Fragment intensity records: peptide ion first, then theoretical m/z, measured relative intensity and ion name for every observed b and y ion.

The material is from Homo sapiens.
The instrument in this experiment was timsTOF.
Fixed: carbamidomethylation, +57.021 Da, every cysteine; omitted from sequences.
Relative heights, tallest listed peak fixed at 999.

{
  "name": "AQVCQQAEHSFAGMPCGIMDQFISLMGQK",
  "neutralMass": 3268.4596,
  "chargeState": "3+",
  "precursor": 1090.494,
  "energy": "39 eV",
  "x": [332.19,463.23,570.25,663.35,679.30,707.81,773.33,786.36,862.91,923.50,928.43,956.94,986.93,992.46,1052.45,1052.46,1109.96,1166.59,1173.99,1286.56,1297.63,1304.07,1357.60,1406.14,1410.71,1414.62,1545.66],
  "y": [505,294,999,423,441,476,341,135,629,270,447,546,382,441,388,400,717,364,317,488,317,770,482,311,182,241,159],
  "ion": ["y3","y4","b10++","y6","b12++","b13++","b14++","b7","y15++","y8","y16++","y17++","b18++","y18++","b19++","b9","b20++","y10","b21++","b11","y11","b23++","b12","y25++","y12","b13","b14"]
}

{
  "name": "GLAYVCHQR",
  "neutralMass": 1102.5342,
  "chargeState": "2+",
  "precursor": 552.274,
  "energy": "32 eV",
  "x": [242.15,303.18,405.21,440.24,504.28,600.27,699.34,862.40,929.43,933.44],
  "y": [144,255,117,146,210,267,778,999,134,428],
  "ion": ["b3","y2","b4","y3","b5","y4","y5","y6","b8","y7"]
}

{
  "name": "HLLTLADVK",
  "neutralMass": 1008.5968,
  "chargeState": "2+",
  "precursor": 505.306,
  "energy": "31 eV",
  "x": [246.18,251.15,361.21,364.23,432.25,465.28,545.33,578.37,646.38,649.40,759.46,764.43,863.50,872.55],
  "y": [279,252,186,183,252,285,237,321,246,183,714,999,111,465],
  "ion": ["y2","b2","y3","b3","y4","b4","y5","b5","y6","b6","y7","b7","b8","y8"]
}